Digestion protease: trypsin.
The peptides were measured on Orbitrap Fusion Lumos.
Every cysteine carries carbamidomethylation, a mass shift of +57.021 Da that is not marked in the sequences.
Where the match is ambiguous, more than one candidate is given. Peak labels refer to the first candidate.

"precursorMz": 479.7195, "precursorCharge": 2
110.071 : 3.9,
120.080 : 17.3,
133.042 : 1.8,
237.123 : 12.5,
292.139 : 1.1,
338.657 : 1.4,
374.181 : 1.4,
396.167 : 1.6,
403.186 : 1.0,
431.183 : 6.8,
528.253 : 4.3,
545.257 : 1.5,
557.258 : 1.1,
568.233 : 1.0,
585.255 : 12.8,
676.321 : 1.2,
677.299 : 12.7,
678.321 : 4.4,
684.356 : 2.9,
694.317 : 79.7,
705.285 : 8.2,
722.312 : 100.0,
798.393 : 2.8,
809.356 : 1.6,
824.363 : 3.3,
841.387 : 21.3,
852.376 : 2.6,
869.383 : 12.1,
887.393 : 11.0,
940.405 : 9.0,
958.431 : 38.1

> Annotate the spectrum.
| m/z | ion |
|---|---|
| 237.123 | y2 +FA |
| 374.181 | y3 +H |
| 528.253 | y5 +PG |
| 684.356 | y6 +R |
| 798.393 | y7 +N |
| 431.183 | b3 +CNR |
| 585.255 | b5 +PG |
| 722.312 | b6 +H |
| 869.383 | b7 +F |
| 568.233 | b5-NH3 |
| 705.285 | b6-NH3 |
| 133.042 | a1 |
| 403.186 | a3 |
| 557.258 | a5 |
| 694.317 | a6 |
| 841.387 | a7 |
| 958.431 | p |
| 292.139 | int(PGH) |
| 110.071 | imm. H |
| 120.080 | imm. F |

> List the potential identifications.
CNRPGHFA (high, 99%)

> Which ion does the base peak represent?
The peak at m/z 722.312 is the ion b6, which here means the first 6 residues (CNRPGH), charge 1+.